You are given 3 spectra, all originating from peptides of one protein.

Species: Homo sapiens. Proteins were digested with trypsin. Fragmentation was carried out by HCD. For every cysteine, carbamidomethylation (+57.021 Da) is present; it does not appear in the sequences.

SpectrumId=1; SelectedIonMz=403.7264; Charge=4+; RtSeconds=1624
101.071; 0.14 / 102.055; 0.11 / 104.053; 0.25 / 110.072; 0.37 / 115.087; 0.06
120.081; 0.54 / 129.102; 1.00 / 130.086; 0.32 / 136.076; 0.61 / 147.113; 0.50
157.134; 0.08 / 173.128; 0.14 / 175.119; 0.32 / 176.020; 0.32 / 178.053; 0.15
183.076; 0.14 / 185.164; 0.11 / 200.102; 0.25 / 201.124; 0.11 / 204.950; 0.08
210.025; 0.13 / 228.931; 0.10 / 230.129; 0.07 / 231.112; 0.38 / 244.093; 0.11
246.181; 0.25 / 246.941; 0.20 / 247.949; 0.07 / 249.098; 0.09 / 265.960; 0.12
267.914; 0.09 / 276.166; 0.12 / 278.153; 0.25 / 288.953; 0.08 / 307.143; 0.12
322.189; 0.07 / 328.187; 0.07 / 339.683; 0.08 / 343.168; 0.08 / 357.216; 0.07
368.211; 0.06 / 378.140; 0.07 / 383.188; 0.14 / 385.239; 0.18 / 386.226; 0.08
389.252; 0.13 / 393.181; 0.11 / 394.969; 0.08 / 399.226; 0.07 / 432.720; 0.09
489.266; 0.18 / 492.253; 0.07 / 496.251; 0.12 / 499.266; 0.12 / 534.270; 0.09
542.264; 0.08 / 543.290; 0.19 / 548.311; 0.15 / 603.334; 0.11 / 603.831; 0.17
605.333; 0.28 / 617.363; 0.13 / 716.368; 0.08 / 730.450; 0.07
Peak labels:
- 147.11: y1
- 246.18: y2
- 489.27: y4
- 617.36: y5
- 730.45: y6
- 548.31: y9²⁺
- 129.10: y1-H2O
- 130.09: y1-NH3
- 357.22: y3-H2O
- 603.33: y10-H2O²⁺
- 603.83: y10-NH3²⁺
- 499.27: b4-H2O
- 383.19: b6-H2O²⁺
- 432.72: b7-H2O²⁺
- 101.07: a1
- 399.23: precursor-H2O⁴⁺
- 102.06: imm. E
- 110.07: imm. H
- 120.08: imm. F
Assignment: QFIQHEVIKNEVK [very strong]

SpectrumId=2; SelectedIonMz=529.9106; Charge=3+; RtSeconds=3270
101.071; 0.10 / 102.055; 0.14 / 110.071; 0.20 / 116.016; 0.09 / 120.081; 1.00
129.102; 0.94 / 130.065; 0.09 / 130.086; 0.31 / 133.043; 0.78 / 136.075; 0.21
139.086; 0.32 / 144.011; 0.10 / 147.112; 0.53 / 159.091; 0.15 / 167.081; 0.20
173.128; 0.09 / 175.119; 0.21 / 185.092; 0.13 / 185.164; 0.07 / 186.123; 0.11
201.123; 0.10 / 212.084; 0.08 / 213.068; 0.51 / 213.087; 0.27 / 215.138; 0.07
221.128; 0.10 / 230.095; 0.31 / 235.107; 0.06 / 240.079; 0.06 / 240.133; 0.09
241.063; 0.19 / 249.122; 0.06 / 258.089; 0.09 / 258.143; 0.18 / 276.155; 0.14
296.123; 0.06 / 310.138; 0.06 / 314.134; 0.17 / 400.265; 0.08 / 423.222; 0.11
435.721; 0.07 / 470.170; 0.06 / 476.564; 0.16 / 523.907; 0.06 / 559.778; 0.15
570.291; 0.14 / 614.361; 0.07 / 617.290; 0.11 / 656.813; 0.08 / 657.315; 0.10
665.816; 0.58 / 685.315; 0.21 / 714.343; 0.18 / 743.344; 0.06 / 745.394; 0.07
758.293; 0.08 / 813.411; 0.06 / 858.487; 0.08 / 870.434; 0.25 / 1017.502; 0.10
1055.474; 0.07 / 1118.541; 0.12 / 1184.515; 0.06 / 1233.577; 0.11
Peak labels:
- 147.11: y1
- 276.16: y2
- 423.22: y3
- 570.29: y4
- 685.32: y5
- 813.41: y6
- 870.43: y7
- 435.72: y7²⁺
- 1017.50: y8
- 1118.54: y9
- 559.78: y9²⁺
- 1233.58: y10
- 617.29: y10²⁺
- 665.82: y11²⁺
- 714.34: y12²⁺
- 476.56: y12³⁺
- 258.09: b2
- 470.17: b4
- 129.10: y1-H2O
- 130.09: y1-NH3
- 258.14: y2-H2O
- 656.81: y11-H2O²⁺
- 240.08: b2-H2O
- 133.04: a1
- 230.10: a2
- 523.91: precursor-H2O³⁺
- 185.09: int PD-CO
- 186.12: int GK
- 213.09: int PD
- 221.13: int TF-CO
- 249.12: int TF
- 296.12: int PDT-H2O
- 310.14: int PPD
- 314.13: int PDT
- 102.06: imm. E
- 120.08: imm. F
- 657.32: y11-H2O²⁺ iso1
Assignment: CPPDTFGKDFFEK [very strong]

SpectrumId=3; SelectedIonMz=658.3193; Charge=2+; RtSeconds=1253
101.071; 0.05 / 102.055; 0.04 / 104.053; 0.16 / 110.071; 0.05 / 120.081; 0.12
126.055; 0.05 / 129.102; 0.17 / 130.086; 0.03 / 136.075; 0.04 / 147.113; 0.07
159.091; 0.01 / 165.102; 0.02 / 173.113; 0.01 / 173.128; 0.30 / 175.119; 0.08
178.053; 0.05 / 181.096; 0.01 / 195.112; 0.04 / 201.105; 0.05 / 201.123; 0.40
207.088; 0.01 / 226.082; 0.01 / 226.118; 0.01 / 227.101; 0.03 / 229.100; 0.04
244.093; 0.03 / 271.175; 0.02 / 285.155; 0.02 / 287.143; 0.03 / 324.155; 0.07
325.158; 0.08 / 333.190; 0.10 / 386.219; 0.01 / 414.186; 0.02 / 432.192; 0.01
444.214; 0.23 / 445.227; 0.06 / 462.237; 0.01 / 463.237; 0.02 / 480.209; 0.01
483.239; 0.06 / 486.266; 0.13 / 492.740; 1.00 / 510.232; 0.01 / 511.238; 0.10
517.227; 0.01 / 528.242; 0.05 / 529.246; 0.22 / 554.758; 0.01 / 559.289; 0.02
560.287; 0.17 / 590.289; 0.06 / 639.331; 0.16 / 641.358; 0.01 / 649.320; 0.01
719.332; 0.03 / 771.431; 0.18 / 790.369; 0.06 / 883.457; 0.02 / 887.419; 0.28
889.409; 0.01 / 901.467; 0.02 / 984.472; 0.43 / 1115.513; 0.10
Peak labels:
- 175.12: y1
- 333.19: y3
- 590.29: y5
- 719.33: y6
- 790.37: y7
- 887.42: y8
- 444.21: y8²⁺
- 984.47: y9
- 492.74: y9²⁺
- 1115.51: y10
- 201.12: b2
- 173.13: a2
- 195.11: int PP
- 201.11: int MP-CO
- 229.10: int MP
- 101.07: imm. Q
- 102.06: imm. E
- 104.05: imm. M
Assignment: TVMPPAEQEASR [very strong]

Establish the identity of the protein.
Sperm-associated antigen 17 (SPAG17, Q6Q759).